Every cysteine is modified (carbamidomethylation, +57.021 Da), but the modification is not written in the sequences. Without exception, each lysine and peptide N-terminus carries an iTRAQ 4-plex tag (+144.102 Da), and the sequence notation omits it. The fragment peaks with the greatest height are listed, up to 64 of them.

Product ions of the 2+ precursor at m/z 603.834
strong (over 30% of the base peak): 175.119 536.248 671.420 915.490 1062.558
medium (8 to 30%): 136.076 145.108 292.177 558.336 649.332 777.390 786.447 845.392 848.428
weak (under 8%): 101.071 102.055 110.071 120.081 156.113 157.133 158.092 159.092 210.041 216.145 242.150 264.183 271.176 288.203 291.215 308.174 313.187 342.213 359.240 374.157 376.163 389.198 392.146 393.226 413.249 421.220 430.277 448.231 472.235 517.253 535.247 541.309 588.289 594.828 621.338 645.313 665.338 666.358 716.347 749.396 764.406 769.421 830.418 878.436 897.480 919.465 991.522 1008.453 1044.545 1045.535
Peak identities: 101.071 -> immonium Q; 102.055 -> immonium E; 120.081 -> immonium F; 145.108 -> intact tag; 158.092 -> y1-NH3; 175.119 -> y1; 242.150 -> internal LQ; 264.183 -> a1; 271.176 -> y2-NH3; 288.203 -> y2; 292.177 -> b1; 313.187 -> internal LQA; 342.213 -> y3-NH3; 359.240 -> y3; 393.226 -> a2; 413.249 -> y4-NH3; 421.220 -> b2; 430.277 -> y4; 536.248 -> b3; 541.309 -> y5-NH3; 558.336 -> y5; 594.828 -> precursor-H2O++; 621.338 -> a4; 649.332 -> b4; 671.420 -> y6; 749.396 -> a5; 769.421 -> y7-NH3; 777.390 -> b5; 786.447 -> y7; 830.418 -> b6-H2O; 848.428 -> b6; 897.480 -> y8-H2O; 915.490 -> y8; 919.465 -> b7
Candidate peptides:
  FEDLQAALR - very high
Modified residues: only the fixed ones | Intensity explained: 59% | Cleavages seen: 8 of 8 | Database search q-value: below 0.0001

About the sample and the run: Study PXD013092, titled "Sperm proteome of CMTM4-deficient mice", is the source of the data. The biological source of the sample is Mus musculus. Sample conditions: material: sperm; itraq mix: Cmtm4 knockout and wild type. Protein digestion was performed with trypsin. Mass spectrometer: Q Exactive.